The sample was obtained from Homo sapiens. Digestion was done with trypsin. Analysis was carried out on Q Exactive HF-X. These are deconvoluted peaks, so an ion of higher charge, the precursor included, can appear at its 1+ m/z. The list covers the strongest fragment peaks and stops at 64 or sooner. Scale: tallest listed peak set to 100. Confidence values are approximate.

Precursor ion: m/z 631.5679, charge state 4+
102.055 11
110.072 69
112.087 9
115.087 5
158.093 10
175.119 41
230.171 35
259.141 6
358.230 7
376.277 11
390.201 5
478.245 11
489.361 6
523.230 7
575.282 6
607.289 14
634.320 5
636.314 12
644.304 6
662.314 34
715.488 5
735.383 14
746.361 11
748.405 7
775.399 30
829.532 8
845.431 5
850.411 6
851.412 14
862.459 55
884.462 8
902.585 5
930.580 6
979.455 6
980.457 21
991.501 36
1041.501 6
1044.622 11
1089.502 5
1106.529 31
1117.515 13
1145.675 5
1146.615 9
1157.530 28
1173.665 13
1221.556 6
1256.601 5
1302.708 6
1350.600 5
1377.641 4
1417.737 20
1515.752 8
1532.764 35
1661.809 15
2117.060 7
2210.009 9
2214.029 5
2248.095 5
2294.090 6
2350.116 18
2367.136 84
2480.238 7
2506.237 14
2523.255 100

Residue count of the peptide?
It has 17 residues.

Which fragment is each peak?
- 102.055: E immonium
- 112.087: R-NH3 immonium
- 158.093: y1-NH3
- 175.119: y1
- 230.171: intact tag
- 259.141: y2-NH3
- 358.230: b1
- 478.245: y4
- 607.289: y5
- 715.488: b2
- 746.361: y6-NH3
- 829.532: b3
- 845.431: y7-NH3
- 862.459: y7
- 902.585: a4
- 930.580: b4
- 991.501: y8
- 1044.622: b5
- 1089.502: y9-NH3
- 1106.529: y9
- 1145.675: a6
- 1173.665: b6
- 1221.556: y10
- 1302.708: b7
- 1350.600: y11
- 1417.737: b8
- 1532.764: b9
- 1661.809: b10
- 2117.060: b14
- 2248.095: b15
- 2523.255: p

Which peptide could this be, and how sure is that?
(+229.16)-QK(+229.16)NTNEEDDEVREAMTR (high)

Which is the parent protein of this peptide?
Double-strand break repair protein MRE11 (MRE11, P49959), residues 509 to 525.

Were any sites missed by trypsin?
The count is 2, after K2 and R12.

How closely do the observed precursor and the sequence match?
Taking 631.5682 as the calculated m/z, the error equals -0.5 ppm.